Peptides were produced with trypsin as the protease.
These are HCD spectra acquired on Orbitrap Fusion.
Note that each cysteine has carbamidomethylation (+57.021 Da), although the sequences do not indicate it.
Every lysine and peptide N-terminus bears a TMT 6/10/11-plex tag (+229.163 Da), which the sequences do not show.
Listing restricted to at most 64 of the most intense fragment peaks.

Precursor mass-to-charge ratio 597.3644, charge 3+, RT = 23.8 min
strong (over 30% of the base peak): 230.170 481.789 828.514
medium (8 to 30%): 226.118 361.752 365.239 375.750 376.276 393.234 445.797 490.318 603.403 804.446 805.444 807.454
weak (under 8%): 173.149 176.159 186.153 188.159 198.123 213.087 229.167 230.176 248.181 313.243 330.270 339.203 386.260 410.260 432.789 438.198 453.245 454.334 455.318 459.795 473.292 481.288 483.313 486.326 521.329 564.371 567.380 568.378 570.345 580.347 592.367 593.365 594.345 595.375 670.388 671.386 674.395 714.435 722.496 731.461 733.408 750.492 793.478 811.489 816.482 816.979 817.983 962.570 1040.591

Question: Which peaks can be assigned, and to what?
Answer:
y1 +K	376.28
y2 +N	490.32
y3 +I	603.40
y4 +Q	731.46
y5 +P	828.51
y7 +PD	1040.59
b1 +Y	393.23
b2 +K	750.49
b2(2+)	375.75
b4 +PD	962.57
b4(2+)	481.79
b6(2+) +PQ	594.35
y2-NH3	473.29
y4-NH3	714.44
y5-NH3	811.49
a1	365.24
a2	722.50
internal-PQ-CO	198.12
internal-PD	213.09
internal-PQ	226.12
internal-PQI	339.20
internal-PDPQ	438.20
internal-PQIN	453.25
internal-KP	455.32
internal-KPD	570.35
whole tag	230.17

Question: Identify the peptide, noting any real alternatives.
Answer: YKPDPQINK
Confidence: near certain